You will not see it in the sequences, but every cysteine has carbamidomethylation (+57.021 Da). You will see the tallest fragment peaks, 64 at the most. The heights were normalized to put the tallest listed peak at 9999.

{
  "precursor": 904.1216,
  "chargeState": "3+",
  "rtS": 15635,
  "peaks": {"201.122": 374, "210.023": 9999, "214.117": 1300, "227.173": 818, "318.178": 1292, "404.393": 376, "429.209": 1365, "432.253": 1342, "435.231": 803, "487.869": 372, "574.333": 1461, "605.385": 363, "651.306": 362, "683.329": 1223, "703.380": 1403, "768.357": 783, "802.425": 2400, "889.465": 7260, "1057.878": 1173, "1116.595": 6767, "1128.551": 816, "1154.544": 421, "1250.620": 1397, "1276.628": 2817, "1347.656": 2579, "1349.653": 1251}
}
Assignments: {"432.253": "y4", "574.333": "y6", "703.380": "y7", "889.465": "y9", "1116.595": "y12", "1276.628": "y13", "1347.656": "y14", "318.178": "b3", "1250.620": "b12", "429.209": "b4-NH3", "201.122": "LS internal", "214.117": "AAA internal"}
Assignment: GLFQAEDLYAAAIACGGLSVEAALGSR - fairly high, 90%
Mods: only the fixed ones | Chemical formula: C118H188N32O39S | Theoretical neutral mass: 2709.3432 Da | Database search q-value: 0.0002 | Organism: Pseudomonas putida

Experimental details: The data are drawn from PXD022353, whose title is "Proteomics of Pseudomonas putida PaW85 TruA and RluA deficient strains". Sampled organism(s): Pseudomonas putida KT2440. Digest: trypsin. Note that the instrument was LTQ Orbitrap XL.